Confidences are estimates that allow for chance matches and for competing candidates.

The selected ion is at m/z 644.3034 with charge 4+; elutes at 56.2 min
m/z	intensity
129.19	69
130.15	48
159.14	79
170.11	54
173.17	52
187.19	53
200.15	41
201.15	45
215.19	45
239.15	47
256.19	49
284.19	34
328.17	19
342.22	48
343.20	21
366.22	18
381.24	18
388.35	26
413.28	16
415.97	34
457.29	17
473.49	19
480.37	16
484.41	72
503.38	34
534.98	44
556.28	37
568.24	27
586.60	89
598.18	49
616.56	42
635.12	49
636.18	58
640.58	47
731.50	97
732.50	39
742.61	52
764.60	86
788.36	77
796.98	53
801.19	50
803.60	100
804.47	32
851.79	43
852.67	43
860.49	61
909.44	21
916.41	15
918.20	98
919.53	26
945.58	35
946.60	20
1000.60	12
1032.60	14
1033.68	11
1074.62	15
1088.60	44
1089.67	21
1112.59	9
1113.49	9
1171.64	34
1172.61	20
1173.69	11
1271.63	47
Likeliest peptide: no confident match
Measured neutral mass: 2573.184 Da

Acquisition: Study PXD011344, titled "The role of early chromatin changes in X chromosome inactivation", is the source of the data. In terms of species, the sample is from Mus musculus. Conditions of this sample: strain: TX1072 female embryonic stem cell line or derived clone; material: embryonic stem cell nuclear extract; extract: anti-FLAG immunoprecipitation, on-bead digest. The peptides result from digestion with trypsin. Spectra were acquired by HCD fragmentation; the instrument was Orbitrap Fusion. Expect fragment mass errors of up to 0.5 m/z.